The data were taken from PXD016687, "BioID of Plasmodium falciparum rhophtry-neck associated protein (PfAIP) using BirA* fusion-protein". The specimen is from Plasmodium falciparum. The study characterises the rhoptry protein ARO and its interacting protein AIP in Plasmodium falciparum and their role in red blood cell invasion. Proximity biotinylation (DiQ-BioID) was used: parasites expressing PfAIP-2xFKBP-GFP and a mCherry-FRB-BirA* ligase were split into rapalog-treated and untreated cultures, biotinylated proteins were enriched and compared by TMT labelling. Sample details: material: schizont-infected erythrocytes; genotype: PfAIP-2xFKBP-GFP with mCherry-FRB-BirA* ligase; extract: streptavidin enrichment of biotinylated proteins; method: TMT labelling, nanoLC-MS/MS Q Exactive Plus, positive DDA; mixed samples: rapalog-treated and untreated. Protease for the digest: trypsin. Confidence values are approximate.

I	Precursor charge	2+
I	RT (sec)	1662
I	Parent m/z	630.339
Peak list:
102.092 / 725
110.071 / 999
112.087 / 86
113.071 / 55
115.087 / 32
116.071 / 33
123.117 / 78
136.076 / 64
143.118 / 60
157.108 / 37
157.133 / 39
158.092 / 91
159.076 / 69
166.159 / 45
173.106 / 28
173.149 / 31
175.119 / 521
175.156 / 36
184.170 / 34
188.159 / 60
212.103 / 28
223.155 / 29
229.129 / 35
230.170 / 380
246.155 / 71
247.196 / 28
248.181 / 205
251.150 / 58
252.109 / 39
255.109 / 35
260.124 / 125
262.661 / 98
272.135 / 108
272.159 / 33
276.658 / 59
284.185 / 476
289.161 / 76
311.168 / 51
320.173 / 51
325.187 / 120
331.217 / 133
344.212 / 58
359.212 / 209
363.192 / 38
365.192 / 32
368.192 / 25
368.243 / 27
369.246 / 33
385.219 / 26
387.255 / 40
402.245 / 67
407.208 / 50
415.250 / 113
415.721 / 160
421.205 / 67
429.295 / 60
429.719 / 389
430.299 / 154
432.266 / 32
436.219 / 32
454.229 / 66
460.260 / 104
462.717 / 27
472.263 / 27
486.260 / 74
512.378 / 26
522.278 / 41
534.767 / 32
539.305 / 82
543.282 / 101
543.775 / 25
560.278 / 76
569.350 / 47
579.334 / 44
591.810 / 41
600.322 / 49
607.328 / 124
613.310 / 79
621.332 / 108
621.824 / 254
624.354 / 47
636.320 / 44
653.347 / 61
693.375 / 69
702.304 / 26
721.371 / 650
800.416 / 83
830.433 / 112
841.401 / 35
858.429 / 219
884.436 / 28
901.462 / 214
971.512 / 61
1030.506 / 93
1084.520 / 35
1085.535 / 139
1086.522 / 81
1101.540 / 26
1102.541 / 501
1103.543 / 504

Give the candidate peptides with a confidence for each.
[+229.1629]-ETFNHLNR
Assignment confidence: almost certain, 99%

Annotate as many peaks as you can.
- imm. H, 110.071
- imm. R-NH3, 112.087
- y1-H2O, 157.108
- y1-NH3, 158.092
- y1, 175.119
- int HL-CO, 223.155
- cleaved tag, 230.170
- int HL, 251.150
- int NH, 252.109
- y2-NH3, 272.135
- y2, 289.161
- a1, 331.217
- b1, 359.212
- int NHL, 365.192
- y3-NH3, 385.219
- y3, 402.245
- b5-NH3++, 421.205
- b5++, 429.719
- a2, 432.266
- b2, 460.260
- b6++, 486.260
- y4-NH3, 522.278
- b7-NH3++, 534.767
- y4, 539.305
- b7++, 543.282
- a3, 579.334
- b3, 607.328
- precursor-H2O++, 621.332
- precursor-NH3++, 621.824
- y5-NH3, 636.320
- y5, 653.347
- a4, 693.375
- b4, 721.371
- y6, 800.416
- a5, 830.433
- b5-NH3, 841.401
- b5, 858.429
- y7-NH3, 884.436
- y7, 901.462
- b6, 971.512

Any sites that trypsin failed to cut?
No.

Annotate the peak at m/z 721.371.
Peak at m/z 721.371, assigned b4: the first 4 residues (ETFN), charge 1+.

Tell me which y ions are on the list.
y1, y2, y3, y4, y5, y6 and y7.

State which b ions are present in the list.
b1, b2, b3, b4, b5, b6 and b7.